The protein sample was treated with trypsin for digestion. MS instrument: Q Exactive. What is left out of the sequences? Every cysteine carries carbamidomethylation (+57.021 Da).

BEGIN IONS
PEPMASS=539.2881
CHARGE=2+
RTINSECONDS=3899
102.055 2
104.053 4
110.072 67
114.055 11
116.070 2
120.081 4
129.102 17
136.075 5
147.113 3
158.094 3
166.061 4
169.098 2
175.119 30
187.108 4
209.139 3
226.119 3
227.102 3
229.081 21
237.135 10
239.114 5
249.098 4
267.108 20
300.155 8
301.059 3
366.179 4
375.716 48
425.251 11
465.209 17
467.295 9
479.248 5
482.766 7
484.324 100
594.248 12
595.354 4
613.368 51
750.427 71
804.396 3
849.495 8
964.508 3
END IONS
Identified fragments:
| m/z | ion |
|---|---|
| 175.119 | y1 +R |
| 484.324 | y4 +PLV |
| 613.368 | y5 +E |
| 750.427 | y6 +H |
| 375.716 | y6(2+) |
| 849.495 | y7 +V |
| 425.251 | y7(2+) |
| 482.766 | y8(2+) +D |
| 114.055 | b1 +[+42.0106]-A |
| 229.081 | b2 +D |
| 465.209 | b4 +VH |
| 594.248 | b5 +E |
| 804.396 | b7 +PL |
| 158.094 | y1-17 |
| 467.295 | y4-17 |
| 595.354 | y5-18 |
| 300.155 | a3 |
| 209.139 | internal VH-28 |
| 227.102 | internal EP |
| 237.135 | internal VH |
| 239.114 | internal HE-28 |
| 249.098 | internal HE-18 |
| 267.108 | internal HE |
| 366.179 | internal VHE |
| 102.055 | Imm-E |
| 110.072 | Imm-H |
Call: [+42.0106]-ADVHEPLVR
Confidence in the match: high, 99%
Other candidates: none in contention
Modifications: acetylation on the N-terminus | Molecular formula: C47H76N14O15 | Precursor error: +0.2 ppm | Explained intensity: 90% | Bonds covered: 7 of 8 | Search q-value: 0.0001